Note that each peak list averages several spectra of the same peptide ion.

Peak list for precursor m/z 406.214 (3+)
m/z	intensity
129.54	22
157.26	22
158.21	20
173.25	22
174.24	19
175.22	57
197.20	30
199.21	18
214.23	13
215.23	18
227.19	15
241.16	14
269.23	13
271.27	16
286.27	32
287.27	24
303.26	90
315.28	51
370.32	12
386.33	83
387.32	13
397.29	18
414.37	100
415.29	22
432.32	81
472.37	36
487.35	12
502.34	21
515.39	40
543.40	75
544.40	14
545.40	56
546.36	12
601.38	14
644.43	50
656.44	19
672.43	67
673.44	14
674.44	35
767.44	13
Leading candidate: RGTVEELEQR
Probability: 99%
Lower-ranked matches: -
Mods: none
Formula: C49H85N17O19
Theoretical neutral mass: 1215.6208 Da
Matched intensity: 63%
Annotated peaks:
157.26: y1-H2O
175.22: y1
197.20: b2-NH3
214.23: b2
286.27: y2-NH3
303.26: y2
315.28: b3
397.29: b4-NH3
414.37: b4
432.32: y3
502.34: y8++
543.40: b5
544.40: b5 isotope
545.40: y4
546.36: y4 isotope
656.44: y5-H2O
672.43: b6
673.44: b6 isotope
674.44: y5
767.44: b7-H2O

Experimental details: The biological material was derived from Zea mays. The fragmentation method was HCD. Fragment m/z values are accurate only to about 0.5.